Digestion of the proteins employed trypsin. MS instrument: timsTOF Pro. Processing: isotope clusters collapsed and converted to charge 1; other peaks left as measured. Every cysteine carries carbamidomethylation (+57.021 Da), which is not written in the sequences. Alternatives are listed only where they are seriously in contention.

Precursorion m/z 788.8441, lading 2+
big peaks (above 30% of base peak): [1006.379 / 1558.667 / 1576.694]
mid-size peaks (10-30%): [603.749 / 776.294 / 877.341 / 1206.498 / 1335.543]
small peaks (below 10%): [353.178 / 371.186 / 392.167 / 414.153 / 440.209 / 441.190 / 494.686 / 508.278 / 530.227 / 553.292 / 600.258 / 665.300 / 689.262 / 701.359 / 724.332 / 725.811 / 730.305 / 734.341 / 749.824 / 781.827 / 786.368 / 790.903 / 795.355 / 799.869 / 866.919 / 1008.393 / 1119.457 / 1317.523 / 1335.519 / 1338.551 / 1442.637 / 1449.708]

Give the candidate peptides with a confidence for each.
QIESIETSCHGCR - very strong

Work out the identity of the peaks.
m/z 392.167: y3
m/z 689.262: y5
m/z 776.294: y6
m/z 877.341: y7
m/z 1006.379: y8
m/z 1119.457: y9
m/z 1206.498: y10
m/z 603.749: y10^2
m/z 1335.543: y11
m/z 371.186: b3
m/z 494.686: y8-H2O^2
m/z 1317.523: y11-H2O
m/z 353.178: b3-H2O
m/z 440.209: b4-H2O
m/z 441.190: b4-NH3
m/z 553.292: b5-H2O

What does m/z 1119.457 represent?
The peak at m/z 1119.457 belongs to y9, i.e. the last 9 residues (IETSCHGCR), charge 1+.

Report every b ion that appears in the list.
b3.

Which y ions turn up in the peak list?
y3, y5, y6, y7, y8, y9, y10 and y11.